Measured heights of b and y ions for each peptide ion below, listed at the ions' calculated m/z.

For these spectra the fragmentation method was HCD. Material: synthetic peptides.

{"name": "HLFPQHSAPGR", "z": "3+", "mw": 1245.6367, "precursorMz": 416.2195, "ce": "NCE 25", "mass": [175.119, 251.150, 312.169, 312.664, 329.193, 380.698, 398.219, 400.230, 424.214, 425.220, 459.733, 487.262, 498.754, 555.296, 623.330, 624.321, 752.380, 849.433], "ab": [5.7, 42.8, 8.6, 34.3, 28.6, 25.7, 28.6, 37.1, 22.9, 57.1, 5.7, 100.0, 60.0, 17.1, 45.7, 45.7, 5.7, 5.7], "annotation": ["y(1)", "b(2)", "b(5)++", "y(6)++", "y(3)", "b(6)++", "b(3)", "y(4)", "b(7)++", "y(8)++", "b(8)++", "y(5)", "y(9)++", "y(10)++", "b(5)", "y(6)", "y(7)", "y(8)"]}

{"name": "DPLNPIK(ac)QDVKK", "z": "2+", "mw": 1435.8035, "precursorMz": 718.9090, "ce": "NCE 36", "mass": [147.113, 213.087, 275.208, 326.171, 374.276, 440.214, 489.303, 499.306, 537.267, 556.327, 617.362, 650.351, 661.396, 787.467, 820.456, 900.551, 997.604, 1111.647, 1224.731], "ab": [7.0, 37.0, 9.0, 32.0, 7.0, 16.0, 9.0, 16.0, 2.0, 7.0, 11.0, 1.0, 2.0, 27.0, 1.0, 10.0, 100.0, 27.0, 6.0], "annotation": ["y(1)", "b(2)", "y(2)", "b(3)", "y(3)", "b(4)", "y(4)", "y(8)++", "b(5)", "y(9)++", "y(5)", "b(6)", "y(11)++", "y(6)", "b(7)", "y(7)", "y(8)", "y(9)", "y(10)"]}

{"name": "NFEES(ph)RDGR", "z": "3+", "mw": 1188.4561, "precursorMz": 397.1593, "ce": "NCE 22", "mass": [175.119, 232.140, 262.119, 335.637, 391.161, 400.158, 464.680, 520.204, 538.214], "ab": [26.0, 50.0, 31.0, 31.0, 50.0, 39.0, 71.0, 14.0, 100.0], "annotation": ["y(1)", "y(2)", "b(2)", "y(5)++", "b(3)", "y(6)++", "y(7)++", "b(4)", "y(8)++"]}

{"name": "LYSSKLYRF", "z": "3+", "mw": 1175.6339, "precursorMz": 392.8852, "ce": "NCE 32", "mass": [166.086, 277.155, 322.187, 363.719, 407.235, 450.751, 485.251, 532.282, 598.335, 726.430, 813.462, 900.494], "ab": [6.0, 3.0, 7.0, 13.0, 10.0, 26.0, 48.0, 10.0, 100.0, 27.0, 33.0, 27.0], "annotation": ["y(1)", "b(2)", "y(2)", "y(5)++", "y(6)++", "y(7)++", "y(3)", "y(8)++", "y(4)", "y(5)", "y(6)", "y(7)"]}

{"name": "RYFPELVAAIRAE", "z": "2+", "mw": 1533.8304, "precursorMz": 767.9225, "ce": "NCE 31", "mass": [453.248, 658.877, 694.396, 842.509, 1047.562, 1068.605, 1160.646, 1215.673, 1378.737], "ab": [25.0, 100.0, 25.0, 50.0, 50.0, 50.0, 25.0, 50.0, 50.0], "annotation": ["b(7)++", "b(11)++", "b(12)++", "y(8)", "b(9)", "y(10)", "b(10)", "y(11)", "y(12)"]}

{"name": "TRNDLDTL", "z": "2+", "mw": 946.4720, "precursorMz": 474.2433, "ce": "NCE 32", "mass": [132.102, 233.150, 244.117, 258.156, 300.659, 358.172, 372.199, 408.696, 487.226, 600.310, 715.337, 816.385], "ab": [28.0, 25.0, 6.0, 3.0, 1.0, 2.0, 3.0, 5.0, 57.0, 27.0, 100.0, 21.0], "annotation": ["y(1)", "y(2)", "b(4)++", "b(2)", "b(5)++", "b(6)++", "b(3)", "b(7)++", "b(4)", "b(5)", "b(6)", "b(7)"]}